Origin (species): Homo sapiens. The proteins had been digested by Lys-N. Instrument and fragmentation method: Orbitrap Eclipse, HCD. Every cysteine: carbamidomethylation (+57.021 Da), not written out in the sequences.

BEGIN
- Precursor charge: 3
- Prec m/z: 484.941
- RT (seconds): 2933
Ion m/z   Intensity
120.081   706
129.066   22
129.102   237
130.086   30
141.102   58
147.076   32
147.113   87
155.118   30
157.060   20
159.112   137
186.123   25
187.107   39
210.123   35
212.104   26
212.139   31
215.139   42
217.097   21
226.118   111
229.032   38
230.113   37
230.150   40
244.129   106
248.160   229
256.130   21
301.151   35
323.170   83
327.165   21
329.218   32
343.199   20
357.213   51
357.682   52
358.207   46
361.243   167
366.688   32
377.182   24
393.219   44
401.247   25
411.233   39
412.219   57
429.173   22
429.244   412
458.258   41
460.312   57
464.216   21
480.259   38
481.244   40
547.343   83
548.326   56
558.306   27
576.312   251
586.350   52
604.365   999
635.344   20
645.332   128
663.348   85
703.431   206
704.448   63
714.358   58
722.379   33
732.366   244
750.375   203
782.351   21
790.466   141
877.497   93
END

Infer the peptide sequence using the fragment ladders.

The uncharged mass of the precursor at m/z 484.941 (3+) is 1451.801 Da.

The y ions, taken from the C-terminus, build up from water plus a proton (19.018):
y1 147.113: +128.095 = K
y2 248.160: +101.047 = T
y3 361.243: +113.083 = L/I
y4 460.312: +99.069 = V
y5 547.343: +87.031 = S
y6 604.365: +57.022 = G
y7 703.431: +99.066 = V
y8 790.466: +87.035 = S
y9 877.497: +87.031 = S
Final y -> MH+: 575.31 = a stretch of undetermined residues

b ladder, read from the N-terminal end, beginning with a proton (1.007):
b ion 358.207: +357.200 = a stretch of undetermined residues
b ion 429.244: +71.037 = A
b ion 576.312: +147.068 = F
b ion 663.348: +87.036 = S
b ion 750.375: +87.027 = S

Sequence with mass gaps: [357.200 Da]AFSSVGSVLTK. L stands for leucine or isoleucine, which have the same mass.

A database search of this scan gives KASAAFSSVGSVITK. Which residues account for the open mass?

- KASA: calculated 357.201, observed 357.200
The whole peptide comes to 1451.798 Da, against 1451.801 measured.

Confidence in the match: 99%
Interpreted peaks: 147.113 y1; 248.160 y2; 361.243 y3; 460.312 y4; 547.343 y5; 604.365 y6; 703.431 y7; 790.466 y8; 877.497 y9; 358.207 b4; 429.244 b5; 576.312 b6; 663.348 b7; 750.375 b8; 129.102 y1-H2O; 130.086 y1-NH3; 230.150 y2-H2O; 586.350 y6-H2O; 411.233 b5-H2O; 412.219 b5-NH3; 558.306 b6-H2O; 645.332 b7-H2O; 323.170 b7-H2O^2+; 732.366 b8-H2O; 366.688 b8-H2O^2+; 401.247 a5; 722.379 a8; 159.112 int(SV-CO); 187.107 int(SV); 212.104 int(ASA-H2O); 215.139 int(IT); 226.118 int(SVG-H2O); 230.113 int(ASA); 244.129 int(SVG); 301.151 int(ASAA); 343.199 int(VGSV); 357.213 int(GSVI); 377.182 int(SAAF); 120.081 imm F